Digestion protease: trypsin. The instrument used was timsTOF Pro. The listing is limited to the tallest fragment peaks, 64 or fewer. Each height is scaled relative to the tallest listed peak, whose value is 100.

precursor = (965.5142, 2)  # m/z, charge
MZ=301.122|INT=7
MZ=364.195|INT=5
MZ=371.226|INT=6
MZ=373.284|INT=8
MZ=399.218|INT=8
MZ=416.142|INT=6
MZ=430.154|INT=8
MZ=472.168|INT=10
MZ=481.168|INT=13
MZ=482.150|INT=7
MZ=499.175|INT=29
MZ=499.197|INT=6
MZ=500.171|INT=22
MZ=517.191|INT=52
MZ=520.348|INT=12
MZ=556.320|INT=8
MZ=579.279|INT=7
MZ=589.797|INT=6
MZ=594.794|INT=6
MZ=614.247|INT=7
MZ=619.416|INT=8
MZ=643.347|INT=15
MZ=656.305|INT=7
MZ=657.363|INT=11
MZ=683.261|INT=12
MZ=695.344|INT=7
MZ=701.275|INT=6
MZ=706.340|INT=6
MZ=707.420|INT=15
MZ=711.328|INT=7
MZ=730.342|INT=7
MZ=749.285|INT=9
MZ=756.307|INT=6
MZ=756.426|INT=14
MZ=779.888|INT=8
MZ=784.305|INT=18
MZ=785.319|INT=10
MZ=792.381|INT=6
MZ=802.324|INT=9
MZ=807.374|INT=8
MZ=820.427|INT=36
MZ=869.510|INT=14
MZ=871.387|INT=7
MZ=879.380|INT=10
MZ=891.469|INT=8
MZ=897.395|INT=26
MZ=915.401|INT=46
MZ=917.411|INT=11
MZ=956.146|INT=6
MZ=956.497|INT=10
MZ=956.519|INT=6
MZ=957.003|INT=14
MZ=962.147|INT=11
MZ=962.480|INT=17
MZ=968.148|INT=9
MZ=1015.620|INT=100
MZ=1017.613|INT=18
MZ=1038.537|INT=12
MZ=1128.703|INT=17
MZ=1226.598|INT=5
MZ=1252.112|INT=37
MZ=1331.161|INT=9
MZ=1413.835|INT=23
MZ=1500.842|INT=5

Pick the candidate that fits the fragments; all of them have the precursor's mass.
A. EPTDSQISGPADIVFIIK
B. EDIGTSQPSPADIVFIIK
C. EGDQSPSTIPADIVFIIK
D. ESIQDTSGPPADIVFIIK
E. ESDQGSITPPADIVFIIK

The answer is EGDQSPSTIPADIVFIIK, option C.

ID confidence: confident
Assigned peaks: 373.28 y3; 520.35 y4; 619.42 y5; 1015.62 y9; 1128.70 y10; 1413.84 y13; 707.42 y13 2+; 1500.84 y14; 430.15 b4; 517.19 b5; 614.25 b6; 701.28 b7; 802.32 b8; 915.40 b9; 499.18 b5-H2O; 500.17 b5-NH3; 683.26 b7-H2O; 784.31 b8-H2O; 897.40 b9-H2O; 956.50 prec-H2O 2+; 957.00 prec-NH3 2+; 643.35 internal PADIVF